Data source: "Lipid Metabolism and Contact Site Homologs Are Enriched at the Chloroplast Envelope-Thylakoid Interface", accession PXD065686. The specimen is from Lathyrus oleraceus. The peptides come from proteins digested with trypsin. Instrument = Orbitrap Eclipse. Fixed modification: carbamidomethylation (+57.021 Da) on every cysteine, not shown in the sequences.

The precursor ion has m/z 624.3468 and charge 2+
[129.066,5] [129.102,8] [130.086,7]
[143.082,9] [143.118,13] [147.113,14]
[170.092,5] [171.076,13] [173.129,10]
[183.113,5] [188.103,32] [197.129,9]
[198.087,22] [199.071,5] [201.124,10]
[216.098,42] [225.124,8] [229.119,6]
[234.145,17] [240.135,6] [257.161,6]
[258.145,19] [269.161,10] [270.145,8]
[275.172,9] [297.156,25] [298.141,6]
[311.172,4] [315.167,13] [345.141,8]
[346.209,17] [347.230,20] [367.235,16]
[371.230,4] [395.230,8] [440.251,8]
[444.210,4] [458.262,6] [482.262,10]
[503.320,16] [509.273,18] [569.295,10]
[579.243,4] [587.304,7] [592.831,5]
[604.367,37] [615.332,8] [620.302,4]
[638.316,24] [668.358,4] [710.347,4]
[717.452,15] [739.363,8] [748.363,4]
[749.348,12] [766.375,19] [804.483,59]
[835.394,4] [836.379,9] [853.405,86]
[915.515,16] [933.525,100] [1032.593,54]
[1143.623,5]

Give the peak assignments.
mz,ion
147.113,y1
234.145,y2
347.230,y3
503.320,y5
604.367,y6
717.452,y7
804.483,y8
933.525,y9
1032.593,y10
216.098,b2
315.167,b3
444.210,b4
129.102,y1-H2O
130.086,y1-NH3
915.515,y9-H2O
458.262,y9-H2O 2+
198.087,b2-H2O
199.071,b2-NH3
297.156,b3-H2O
298.141,b3-NH3
188.103,a2
173.129,internal TV-CO
183.113,internal TV-H2O
201.124,internal TV
229.119,internal VE
240.135,internal TGV-H2O
258.145,internal TGV
371.230,internal ITGV

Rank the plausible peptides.
- NTVESITGVISK (confidence 0.99)

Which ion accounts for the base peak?
The peak at m/z 933.525 is the ion y9, which here means the last 9 residues (ESITGVISK), charge 1+.

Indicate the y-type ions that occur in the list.
y1, y2, y3, y5, y6, y7, y8, y9 and y10.

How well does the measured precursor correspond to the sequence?
The calculated m/z comes out at 624.3457, for an error of +1.7 ppm.